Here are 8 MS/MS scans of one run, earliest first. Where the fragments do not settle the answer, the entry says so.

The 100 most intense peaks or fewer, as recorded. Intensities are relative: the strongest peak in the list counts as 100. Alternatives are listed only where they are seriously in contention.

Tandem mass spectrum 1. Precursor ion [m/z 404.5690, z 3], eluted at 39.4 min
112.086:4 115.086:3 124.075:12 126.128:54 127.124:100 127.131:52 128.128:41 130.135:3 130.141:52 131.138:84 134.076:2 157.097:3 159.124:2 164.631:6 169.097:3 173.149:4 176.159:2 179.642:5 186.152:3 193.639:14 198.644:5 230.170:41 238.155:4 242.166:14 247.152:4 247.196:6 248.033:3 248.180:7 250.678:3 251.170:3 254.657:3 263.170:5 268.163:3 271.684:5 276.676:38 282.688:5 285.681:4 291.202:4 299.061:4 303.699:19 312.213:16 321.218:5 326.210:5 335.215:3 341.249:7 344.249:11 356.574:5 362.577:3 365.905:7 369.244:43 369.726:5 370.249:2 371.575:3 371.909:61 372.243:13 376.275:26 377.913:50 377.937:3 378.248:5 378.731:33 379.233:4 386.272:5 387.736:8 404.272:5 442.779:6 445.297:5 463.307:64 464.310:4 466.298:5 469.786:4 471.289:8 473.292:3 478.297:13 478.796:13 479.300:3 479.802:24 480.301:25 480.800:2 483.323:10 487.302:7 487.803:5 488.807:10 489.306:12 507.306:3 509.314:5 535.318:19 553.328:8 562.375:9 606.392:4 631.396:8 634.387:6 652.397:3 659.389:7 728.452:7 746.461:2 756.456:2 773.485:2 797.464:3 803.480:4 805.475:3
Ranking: not identified
Neutral mass: 1210.685 Da

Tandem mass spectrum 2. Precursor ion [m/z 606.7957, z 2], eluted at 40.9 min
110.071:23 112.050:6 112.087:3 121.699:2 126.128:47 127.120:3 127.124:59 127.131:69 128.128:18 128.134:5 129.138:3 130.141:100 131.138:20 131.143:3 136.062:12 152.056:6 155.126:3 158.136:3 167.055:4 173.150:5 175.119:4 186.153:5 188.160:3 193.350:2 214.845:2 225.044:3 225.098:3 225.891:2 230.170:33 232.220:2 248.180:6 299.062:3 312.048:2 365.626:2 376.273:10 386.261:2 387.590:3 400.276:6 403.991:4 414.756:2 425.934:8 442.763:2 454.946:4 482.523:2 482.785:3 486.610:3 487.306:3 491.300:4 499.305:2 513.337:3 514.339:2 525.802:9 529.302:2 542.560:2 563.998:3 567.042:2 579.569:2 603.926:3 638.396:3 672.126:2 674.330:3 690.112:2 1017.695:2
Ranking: unknown
Neutral mass: 1211.577 Da

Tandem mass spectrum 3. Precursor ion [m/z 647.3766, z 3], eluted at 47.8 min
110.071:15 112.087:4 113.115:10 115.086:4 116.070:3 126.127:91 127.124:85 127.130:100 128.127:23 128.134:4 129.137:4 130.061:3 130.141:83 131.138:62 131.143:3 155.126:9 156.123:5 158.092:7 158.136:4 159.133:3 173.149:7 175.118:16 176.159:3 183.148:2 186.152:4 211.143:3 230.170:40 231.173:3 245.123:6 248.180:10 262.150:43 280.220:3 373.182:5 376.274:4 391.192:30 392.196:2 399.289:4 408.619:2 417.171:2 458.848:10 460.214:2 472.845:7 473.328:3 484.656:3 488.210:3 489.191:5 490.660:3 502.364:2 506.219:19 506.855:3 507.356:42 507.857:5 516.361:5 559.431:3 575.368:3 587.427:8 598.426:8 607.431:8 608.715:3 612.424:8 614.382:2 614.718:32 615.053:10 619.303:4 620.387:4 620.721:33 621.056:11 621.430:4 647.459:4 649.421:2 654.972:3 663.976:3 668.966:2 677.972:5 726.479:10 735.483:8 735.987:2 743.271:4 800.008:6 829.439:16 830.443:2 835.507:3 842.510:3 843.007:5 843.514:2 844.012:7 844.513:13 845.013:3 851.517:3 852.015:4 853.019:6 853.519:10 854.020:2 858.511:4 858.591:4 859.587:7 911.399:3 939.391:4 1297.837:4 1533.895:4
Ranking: no reliable match
Neutral mass: 1939.108 Da

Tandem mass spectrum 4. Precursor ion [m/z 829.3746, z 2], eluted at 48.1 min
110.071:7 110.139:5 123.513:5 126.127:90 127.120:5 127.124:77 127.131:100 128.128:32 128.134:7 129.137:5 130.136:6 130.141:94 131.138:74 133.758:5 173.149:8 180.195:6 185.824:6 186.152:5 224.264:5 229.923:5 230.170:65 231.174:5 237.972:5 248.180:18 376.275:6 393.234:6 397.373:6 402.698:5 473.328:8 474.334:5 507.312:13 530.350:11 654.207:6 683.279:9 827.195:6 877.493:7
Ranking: not identified
Neutral mass: 1656.735 Da

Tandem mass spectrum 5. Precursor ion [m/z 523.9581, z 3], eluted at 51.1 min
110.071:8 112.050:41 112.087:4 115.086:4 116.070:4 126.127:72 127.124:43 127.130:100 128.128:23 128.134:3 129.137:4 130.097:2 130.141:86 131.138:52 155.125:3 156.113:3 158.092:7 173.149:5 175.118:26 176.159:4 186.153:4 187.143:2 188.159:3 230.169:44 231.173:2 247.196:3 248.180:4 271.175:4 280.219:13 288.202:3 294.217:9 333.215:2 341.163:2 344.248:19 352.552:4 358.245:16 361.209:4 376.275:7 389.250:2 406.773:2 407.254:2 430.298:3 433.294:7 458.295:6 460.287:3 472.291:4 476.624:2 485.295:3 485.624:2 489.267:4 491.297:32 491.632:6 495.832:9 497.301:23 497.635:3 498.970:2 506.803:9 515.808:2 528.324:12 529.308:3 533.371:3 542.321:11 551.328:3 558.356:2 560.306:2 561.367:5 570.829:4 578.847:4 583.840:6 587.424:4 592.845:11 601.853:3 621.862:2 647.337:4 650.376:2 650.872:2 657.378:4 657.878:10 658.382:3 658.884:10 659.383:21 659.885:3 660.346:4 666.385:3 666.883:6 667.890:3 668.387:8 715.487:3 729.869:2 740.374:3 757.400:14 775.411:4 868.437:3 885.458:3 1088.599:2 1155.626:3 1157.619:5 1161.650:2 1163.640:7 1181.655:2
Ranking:
  [+229.1629]-K[+229.1629]QPMS[+79.9663]ATLR (confidence 0.99)
Modified residues: a TMT 6/10/11-plex tag on the N-terminus, a TMT 6/10/11-plex tag on K1 and phosphorylation on S5 | Backbone bonds with an ion: 8 of 8 | Source protein: Swi5-dependent recombination DNA repair protein 1 homolog (SFR1, Q86XK3) | Neutral mass: 1568.852 Da
Fragment ions:
m/z 112.087: imm(R-NH3)
m/z 126.127: reporter ion
m/z 127.124: reporter ion
m/z 127.130: reporter ion
m/z 128.128: reporter ion
m/z 128.134: reporter ion
m/z 129.137: reporter ion
m/z 130.141: reporter ion
m/z 131.138: reporter ion
m/z 158.092: y1-NH3
m/z 175.118: y1
m/z 230.169: tag ion
m/z 231.173: tag ion iso1
m/z 271.175: y2-NH3
m/z 288.202: y2
m/z 294.217: b1^2
m/z 358.245: b2^2
m/z 389.250: y3
m/z 406.773: b3^2
m/z 460.287: y4
m/z 472.291: b4^2
m/z 491.297: parent-H3PO4^3
m/z 491.632: parent-H3PO4^3 iso1
m/z 506.803: b5-H3PO4^2
m/z 529.308: y5-H3PO4
m/z 542.321: b6-H3PO4^2
m/z 587.424: b1
m/z 592.845: b7-H3PO4^2
m/z 660.346: y6-H3PO4
m/z 715.487: b2
m/z 757.400: y7-H3PO4
m/z 885.458: y8-H3PO4

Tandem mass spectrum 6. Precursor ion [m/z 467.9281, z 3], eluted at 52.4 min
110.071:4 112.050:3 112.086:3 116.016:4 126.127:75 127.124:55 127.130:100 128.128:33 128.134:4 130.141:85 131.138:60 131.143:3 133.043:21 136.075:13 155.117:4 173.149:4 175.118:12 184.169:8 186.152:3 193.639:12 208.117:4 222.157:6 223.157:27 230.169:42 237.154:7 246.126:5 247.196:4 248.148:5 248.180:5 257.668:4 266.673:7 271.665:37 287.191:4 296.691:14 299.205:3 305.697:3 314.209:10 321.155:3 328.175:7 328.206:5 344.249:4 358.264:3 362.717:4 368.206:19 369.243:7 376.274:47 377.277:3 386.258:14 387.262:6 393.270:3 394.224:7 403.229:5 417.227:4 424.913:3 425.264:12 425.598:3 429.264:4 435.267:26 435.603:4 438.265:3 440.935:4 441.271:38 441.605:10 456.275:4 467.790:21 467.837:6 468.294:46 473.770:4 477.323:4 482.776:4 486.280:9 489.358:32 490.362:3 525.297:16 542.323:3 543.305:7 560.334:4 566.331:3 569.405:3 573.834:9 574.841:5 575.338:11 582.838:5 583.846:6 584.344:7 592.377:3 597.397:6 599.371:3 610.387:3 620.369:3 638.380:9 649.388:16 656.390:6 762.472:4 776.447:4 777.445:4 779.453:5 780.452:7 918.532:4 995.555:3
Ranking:
  [+229.1629]-RSS[+79.9663]LC[+57.0215]LK[+229.1629] (confidence 0.98)
Modified residues: a TMT 6/10/11-plex tag on the N-terminus, phosphorylation on S3, carbamidomethylation on C5 and a TMT 6/10/11-plex tag on K7 | Backbone bonds with an ion: 6 of 6 | Source protein: AT-rich interactive domain-containing protein 4B (ARID4B, Q4LE39) | Neutral mass: 1400.762 Da
Fragment ions:
m/z 112.086: imm(R-NH3)
m/z 126.127: reporter ion
m/z 127.124: reporter ion
m/z 127.130: reporter ion
m/z 128.128: reporter ion
m/z 128.134: reporter ion
m/z 130.141: reporter ion
m/z 131.138: reporter ion
m/z 131.143: reporter ion
m/z 133.043: imm(C(cam))
m/z 193.639: b1^2
m/z 230.169: tag ion
m/z 237.154: b2^2
m/z 271.665: b3-H3PO4^2
m/z 328.206: b4-H3PO4^2
m/z 358.264: y1-H2O
m/z 376.274: y1
m/z 377.277: y1 iso1
m/z 435.267: parent-H3PO4^3
m/z 435.603: parent-H3PO4^3 iso1
m/z 456.275: b2-NH3
m/z 489.358: y2
m/z 490.362: y2 iso1
m/z 542.323: b3-H3PO4
m/z 649.388: y3
m/z 762.472: y4
m/z 918.532: y6-H3PO4

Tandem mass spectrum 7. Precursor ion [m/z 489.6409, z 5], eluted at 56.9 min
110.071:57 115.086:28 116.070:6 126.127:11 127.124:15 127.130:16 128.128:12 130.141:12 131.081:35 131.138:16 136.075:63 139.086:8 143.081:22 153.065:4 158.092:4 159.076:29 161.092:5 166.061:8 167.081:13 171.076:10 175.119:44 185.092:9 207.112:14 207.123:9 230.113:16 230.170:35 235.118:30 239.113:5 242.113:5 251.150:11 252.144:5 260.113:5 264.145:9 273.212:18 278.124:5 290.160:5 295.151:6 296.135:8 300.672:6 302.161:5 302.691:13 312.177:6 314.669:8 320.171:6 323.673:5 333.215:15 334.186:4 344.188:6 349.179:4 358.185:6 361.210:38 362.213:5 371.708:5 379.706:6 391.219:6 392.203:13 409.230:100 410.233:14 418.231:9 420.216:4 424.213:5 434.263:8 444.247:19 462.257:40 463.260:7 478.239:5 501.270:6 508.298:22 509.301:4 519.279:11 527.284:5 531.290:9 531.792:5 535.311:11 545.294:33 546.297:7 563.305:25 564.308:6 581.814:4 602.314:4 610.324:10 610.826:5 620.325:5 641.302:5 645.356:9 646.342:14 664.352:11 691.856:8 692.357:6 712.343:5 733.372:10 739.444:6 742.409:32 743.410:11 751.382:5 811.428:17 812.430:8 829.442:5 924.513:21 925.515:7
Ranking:
  [+229.1629]-MTTTSAAAYGTHLS[+79.9663]PHVPHR (confidence 0.98)
Modified residues: a TMT 6/10/11-plex tag on the N-terminus and phosphorylation on S14 | Backbone bonds with an ion: 11 of 19 | Source protein: Integrin beta-4 (ITGB4, P16144) | Neutral mass: 2443.168 Da
Fragment ions:
m/z 110.071: imm(H)
m/z 115.086: int. AA-CO
m/z 126.127: reporter ion
m/z 127.124: reporter ion
m/z 127.130: reporter ion
m/z 128.128: reporter ion
m/z 130.141: reporter ion
m/z 131.081: int. SA-CO
m/z 131.138: reporter ion
m/z 136.075: imm(Y)
m/z 143.081: int. AA
m/z 158.092: y1-NH3
m/z 159.076: int. SA
m/z 175.119: y1
m/z 207.123: int. PH-CO
m/z 230.113: int. SAA
m/z 230.170: tag ion
m/z 235.118: int. PH
m/z 239.113: int. TH
m/z 251.150: int. HL
m/z 278.124: int. GTH-H2O
m/z 295.151: y2-NH3
m/z 296.135: int. GTH
m/z 312.177: y2
m/z 314.669: y5-NH3^2
m/z 333.215: a1
m/z 334.186: int. PHV
m/z 361.210: b1
m/z 362.213: b1 iso1
m/z 371.708: y6^2
m/z 391.219: y3-H2O
m/z 392.203: y3-NH3
m/z 409.230: y3
m/z 410.233: y3 iso1
m/z 434.263: a2
m/z 444.247: b2-H2O
m/z 462.257: b2
m/z 463.260: b2 iso1
m/z 508.298: y4
m/z 509.301: y4 iso1
m/z 531.290: y9-H3PO4^2
m/z 531.792: y9-H3PO4^2 iso1
m/z 535.311: a3
m/z 545.294: b3-H2O
m/z 546.297: b3-H2O iso1
m/z 563.305: b3
m/z 564.308: b3 iso1
m/z 581.814: y10-H3PO4^2
m/z 610.324: y11-H3PO4^2
m/z 610.826: y11-H3PO4^2 iso1
m/z 645.356: y5
m/z 646.342: b4-H2O
m/z 664.352: b4
m/z 691.856: y12-H3PO4^2
m/z 692.357: y12-H3PO4^2 iso1
m/z 733.372: b5-H2O
m/z 742.409: y6
m/z 743.410: y6 iso1
m/z 751.382: b5
m/z 811.428: y7-H3PO4
m/z 812.430: y7-H3PO4 iso1
m/z 924.513: y8-H3PO4
m/z 925.515: y8-H3PO4 iso1

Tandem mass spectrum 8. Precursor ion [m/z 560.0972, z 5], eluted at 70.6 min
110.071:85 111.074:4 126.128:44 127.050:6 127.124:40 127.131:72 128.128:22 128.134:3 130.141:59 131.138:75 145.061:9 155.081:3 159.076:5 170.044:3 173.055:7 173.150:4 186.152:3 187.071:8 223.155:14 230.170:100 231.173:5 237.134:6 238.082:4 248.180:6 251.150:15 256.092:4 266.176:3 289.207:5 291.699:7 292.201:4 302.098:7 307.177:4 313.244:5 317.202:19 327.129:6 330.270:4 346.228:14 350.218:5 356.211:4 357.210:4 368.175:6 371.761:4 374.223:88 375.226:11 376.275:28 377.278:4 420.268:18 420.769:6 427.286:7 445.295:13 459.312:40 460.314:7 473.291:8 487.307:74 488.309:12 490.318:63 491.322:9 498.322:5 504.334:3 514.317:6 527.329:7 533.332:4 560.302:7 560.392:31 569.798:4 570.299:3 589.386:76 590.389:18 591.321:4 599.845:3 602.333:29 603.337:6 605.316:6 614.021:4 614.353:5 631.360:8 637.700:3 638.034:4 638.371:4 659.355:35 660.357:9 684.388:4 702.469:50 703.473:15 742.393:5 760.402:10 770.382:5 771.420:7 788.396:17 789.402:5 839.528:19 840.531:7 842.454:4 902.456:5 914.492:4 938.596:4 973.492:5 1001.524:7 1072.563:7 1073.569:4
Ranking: no confident match
Neutral mass: 2795.450 Da

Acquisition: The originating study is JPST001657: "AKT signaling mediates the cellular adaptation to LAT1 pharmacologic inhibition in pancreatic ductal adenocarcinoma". The sample material stems from Homo sapiens. Proteins were digested with trypsin. The peptides were measured on Q Exactive.